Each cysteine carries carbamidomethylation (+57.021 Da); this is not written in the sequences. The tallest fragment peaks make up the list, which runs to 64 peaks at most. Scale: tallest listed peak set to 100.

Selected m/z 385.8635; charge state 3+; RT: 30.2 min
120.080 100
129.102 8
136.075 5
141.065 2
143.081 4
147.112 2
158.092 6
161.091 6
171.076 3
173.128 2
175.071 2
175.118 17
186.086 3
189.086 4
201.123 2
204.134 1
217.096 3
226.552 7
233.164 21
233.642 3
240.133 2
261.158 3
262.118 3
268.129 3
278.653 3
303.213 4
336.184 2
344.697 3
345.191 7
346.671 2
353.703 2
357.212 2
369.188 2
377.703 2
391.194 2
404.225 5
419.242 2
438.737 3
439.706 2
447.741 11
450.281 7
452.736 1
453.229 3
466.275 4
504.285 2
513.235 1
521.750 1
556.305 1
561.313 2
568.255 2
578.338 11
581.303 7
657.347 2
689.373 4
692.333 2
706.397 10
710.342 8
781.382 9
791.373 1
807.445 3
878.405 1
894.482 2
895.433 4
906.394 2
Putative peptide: LFNAEDYKR
Match probability: 99%
Competing matches: none
Modified residues: none
Elemental formula: C52H78N14O16
Theoretical neutral mass: 1154.5720 Da
Explained intensity: 58%
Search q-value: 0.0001
Organism: Fervidobacterium pennivorans
Order not shown by the fragments: none
Ion assignments: 120.080: imm F; 136.075: imm Y; 158.092: y1-NH3; 175.118: y1; 186.086: internal NA; 233.164: a2; 233.642: y3^2; 261.158: b2; 262.118: internal FN; 303.213: y2; 346.671: y5-H2O^2; 391.194: y6^2; 439.706: y7-NH3^2; 466.275: y3; 513.235: y8-NH3^2; 521.750: y8^2; 581.303: y4; 692.333: y5-H2O; 710.342: y5; 781.382: y6; 878.405: y7-NH3
Further peaks fit a co-eluting peptide: FLSTQQFKR, 3+, precursor 385.55. Ions: 450.281: y3; 578.338: y4; 706.397: y5; 807.445: y6; 894.482: y7

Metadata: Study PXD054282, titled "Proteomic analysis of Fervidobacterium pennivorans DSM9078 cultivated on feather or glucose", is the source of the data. Derived from Fervidobacterium pennivorans DSM 9078. The study asks which enzymes the thermophilic anaerobe Fervidobacterium pennivorans DSM 9078 uses to degrade chicken feather keratin. Cells were grown with feather or glucose as the sole carbon source, and both the cellular proteome and the exoproteome were analysed by label-free shotgun proteomics. Sample conditions: strain: DSM 9078; genome: CP003260. Protein cleavage by trypsin. Instrument: Orbitrap Exploris 480.